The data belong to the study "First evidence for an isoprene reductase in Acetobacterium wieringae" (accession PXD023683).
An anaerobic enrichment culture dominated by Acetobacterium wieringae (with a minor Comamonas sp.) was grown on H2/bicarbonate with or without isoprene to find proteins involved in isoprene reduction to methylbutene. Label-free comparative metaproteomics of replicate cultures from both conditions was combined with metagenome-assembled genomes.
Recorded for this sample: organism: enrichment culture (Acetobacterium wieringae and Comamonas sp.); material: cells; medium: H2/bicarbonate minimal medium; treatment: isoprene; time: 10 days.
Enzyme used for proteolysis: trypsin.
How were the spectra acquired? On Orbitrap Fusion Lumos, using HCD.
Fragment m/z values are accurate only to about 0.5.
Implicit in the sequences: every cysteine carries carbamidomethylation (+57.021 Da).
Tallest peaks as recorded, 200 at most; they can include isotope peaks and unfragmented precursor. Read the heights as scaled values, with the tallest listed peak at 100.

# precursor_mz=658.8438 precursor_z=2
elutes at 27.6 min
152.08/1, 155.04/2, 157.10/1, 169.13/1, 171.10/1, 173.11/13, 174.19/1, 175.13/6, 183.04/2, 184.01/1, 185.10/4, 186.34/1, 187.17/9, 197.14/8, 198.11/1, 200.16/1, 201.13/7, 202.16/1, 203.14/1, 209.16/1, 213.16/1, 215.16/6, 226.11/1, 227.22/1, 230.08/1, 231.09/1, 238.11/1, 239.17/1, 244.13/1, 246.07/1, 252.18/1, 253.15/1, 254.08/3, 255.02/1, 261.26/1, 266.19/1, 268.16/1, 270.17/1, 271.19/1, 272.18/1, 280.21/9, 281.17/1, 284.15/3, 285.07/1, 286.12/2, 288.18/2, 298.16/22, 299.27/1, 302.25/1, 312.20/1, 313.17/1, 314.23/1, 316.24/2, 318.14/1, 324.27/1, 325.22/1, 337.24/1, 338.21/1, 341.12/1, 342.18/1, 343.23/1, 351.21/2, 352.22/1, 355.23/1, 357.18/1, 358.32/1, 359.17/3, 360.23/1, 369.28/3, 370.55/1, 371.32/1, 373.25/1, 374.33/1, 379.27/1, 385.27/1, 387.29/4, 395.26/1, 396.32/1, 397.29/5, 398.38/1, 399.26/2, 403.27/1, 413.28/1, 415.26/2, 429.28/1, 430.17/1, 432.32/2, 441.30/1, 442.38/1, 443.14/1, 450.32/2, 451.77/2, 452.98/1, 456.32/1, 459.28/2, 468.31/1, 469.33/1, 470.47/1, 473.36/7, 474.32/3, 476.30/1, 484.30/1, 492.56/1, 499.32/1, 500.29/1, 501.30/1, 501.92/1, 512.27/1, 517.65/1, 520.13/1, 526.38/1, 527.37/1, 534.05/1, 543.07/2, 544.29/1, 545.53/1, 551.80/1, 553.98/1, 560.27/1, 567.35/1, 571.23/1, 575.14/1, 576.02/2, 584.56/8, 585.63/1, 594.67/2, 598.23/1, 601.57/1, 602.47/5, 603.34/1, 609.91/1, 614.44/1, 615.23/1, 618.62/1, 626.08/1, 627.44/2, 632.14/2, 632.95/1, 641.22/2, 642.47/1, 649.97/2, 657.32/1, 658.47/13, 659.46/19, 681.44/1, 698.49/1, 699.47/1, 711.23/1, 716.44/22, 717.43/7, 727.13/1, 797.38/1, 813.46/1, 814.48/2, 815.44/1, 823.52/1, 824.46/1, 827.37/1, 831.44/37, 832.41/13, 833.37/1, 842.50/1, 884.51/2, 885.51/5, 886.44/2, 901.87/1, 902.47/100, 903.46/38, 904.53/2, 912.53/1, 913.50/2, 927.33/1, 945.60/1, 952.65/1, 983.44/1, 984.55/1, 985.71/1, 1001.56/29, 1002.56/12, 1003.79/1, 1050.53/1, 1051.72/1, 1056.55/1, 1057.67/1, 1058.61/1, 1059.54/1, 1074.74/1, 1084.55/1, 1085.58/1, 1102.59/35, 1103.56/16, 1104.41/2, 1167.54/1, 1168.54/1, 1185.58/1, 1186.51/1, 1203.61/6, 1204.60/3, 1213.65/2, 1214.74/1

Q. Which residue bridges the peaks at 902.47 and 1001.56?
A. For a gap of 99.09, the match is valine (V), with residue mass 99.07.

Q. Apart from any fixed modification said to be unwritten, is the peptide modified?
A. No, none to report.

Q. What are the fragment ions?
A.
175.13 y1
473.36 y4
716.44 y6
831.44 y7
902.47 y8
451.77 y8++
1001.56 y9
1102.59 y10
1203.61 y11
215.16 b2
316.24 b3
814.48 y7-NH3
884.51 y8-H2O
885.51 y8-NH3
197.14 b2-H2O
298.16 b3-H2O
397.29 b4-H2O
187.17 a2
387.29 a4
398.38 b4-H2O M+1
474.32 y4 M+1
717.43 y6 M+1
815.44 y7-NH3 M+1
832.41 y7 M+1
886.44 y8-NH3 M+1
903.46 y8 M+1
1002.56 y9 M+1
1103.56 y10 M+1
1204.60 y11 M+1

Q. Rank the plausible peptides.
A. LTTVADNENALR
Chance of being right: 99%
Alternative assignments: none in contention

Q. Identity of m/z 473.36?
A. The peak at m/z 473.36 is assigned to y4, which represents the last 4 residues (NALR), charge 1+.

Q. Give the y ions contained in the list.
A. y1, y4, y6, y7, y8, y9, y10 and y11.

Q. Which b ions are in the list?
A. b2 and b3.

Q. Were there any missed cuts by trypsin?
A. No, none.